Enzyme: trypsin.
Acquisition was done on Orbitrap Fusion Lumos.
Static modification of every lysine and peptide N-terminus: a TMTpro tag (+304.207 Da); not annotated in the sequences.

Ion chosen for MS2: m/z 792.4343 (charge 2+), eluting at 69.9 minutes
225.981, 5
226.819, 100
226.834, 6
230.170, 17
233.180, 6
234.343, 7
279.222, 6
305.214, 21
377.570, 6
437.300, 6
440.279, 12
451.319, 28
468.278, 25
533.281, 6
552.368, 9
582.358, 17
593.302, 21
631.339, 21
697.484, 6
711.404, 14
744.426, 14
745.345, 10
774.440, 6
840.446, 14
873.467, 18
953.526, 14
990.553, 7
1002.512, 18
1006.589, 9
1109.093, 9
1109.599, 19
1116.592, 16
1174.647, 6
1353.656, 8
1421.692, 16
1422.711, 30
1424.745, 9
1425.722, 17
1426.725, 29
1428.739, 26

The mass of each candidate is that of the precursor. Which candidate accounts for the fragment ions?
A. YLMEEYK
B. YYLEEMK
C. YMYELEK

B.

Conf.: 99%
Fragment ions:
- tag ion, 305.214
- a1, 440.279
- y1, 451.319
- b1, 468.278
- y2, 582.358
- b2, 631.339
- y3, 711.404
- b3, 744.426
- y4, 840.446
- b4, 873.467
- y5, 953.526
- b5, 1002.512
- y6, 1116.592